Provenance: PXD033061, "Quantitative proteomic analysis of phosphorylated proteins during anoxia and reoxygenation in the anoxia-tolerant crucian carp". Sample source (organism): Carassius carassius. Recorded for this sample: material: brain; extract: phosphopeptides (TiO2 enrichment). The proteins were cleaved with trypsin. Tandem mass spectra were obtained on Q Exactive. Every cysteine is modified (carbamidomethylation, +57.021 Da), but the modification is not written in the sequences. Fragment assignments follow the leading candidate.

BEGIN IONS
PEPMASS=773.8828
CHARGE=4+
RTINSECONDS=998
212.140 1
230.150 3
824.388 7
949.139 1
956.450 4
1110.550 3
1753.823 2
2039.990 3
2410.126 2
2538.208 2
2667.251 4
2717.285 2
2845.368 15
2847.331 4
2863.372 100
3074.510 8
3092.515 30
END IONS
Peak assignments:
212.140 b2-H2O
230.150 b2
824.388 y7
1110.550 y10
2039.990 b18
2410.126 y21
2538.208 y22
2667.251 y23
2845.368 y25-H2O
2863.372 y25
3092.515 prec
Peptide call: TKPVEKNEEADQEIKQDGTKPEENAHK
Certainty: 90%
Mods: none; Theoretical neutral mass: 3091.5058 Da; Cleavages seen: 7 of 26; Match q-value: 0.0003; Residues the ladder does not order: T1-K2, P3-V4, N7-D17, T19-K20, P21-K27